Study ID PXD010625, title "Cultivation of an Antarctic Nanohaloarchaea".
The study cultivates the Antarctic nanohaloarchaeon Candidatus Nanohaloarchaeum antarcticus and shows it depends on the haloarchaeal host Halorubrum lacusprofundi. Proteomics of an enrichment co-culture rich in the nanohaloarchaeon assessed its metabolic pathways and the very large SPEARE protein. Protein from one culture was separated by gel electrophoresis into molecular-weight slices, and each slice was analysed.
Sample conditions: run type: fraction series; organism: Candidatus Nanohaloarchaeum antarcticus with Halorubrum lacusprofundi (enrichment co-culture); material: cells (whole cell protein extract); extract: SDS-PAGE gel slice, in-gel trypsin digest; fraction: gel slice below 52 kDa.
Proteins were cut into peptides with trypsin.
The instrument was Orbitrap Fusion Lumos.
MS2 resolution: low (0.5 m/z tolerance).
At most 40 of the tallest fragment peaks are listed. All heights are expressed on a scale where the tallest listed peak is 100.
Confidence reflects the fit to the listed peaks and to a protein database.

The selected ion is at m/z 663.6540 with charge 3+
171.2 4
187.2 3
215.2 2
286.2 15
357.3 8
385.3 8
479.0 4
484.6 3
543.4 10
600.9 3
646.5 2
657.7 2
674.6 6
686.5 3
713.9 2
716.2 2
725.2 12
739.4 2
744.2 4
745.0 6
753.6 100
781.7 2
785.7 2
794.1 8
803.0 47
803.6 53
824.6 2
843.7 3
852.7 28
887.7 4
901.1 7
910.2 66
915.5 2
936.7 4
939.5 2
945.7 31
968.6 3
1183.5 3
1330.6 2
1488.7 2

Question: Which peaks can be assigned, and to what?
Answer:
m/z 753.6: y13++
m/z 910.2: y16++
m/z 803.0: y14++
m/z 945.7: y17++
m/z 852.7: y15++
m/z 286.2: b3+
m/z 725.2: y12++
m/z 543.4: y9++
m/z 385.3: b4+
m/z 794.1: y14-H2O++
m/z 901.1: y16-H2O++
m/z 674.6: y11++
m/z 171.2: b2+
m/z 479.0: y8++
m/z 936.7: y17-H2O++
m/z 600.9: y10++
m/z 1183.5: y10-NH3+
m/z 843.7: y15-H2O++
m/z 686.5: y6+
m/z 1330.6: y11-NH3+

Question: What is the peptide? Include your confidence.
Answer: VADVVGTFDENRFSYGGR (0.99)

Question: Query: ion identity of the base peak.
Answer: The ion observed at m/z 753.6 is y13++. It represents the last 13 residues (GTFDENRFSYGGR), charge 2+.

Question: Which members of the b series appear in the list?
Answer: b2, b3 and b4.

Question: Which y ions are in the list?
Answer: y6, y8, y9, y10, y11, y12, y13, y14, y15, y16 and y17.

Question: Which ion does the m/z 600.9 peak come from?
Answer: Peak at m/z 600.9, assigned y10++: the last 10 residues (DENRFSYGGR), charge 2+.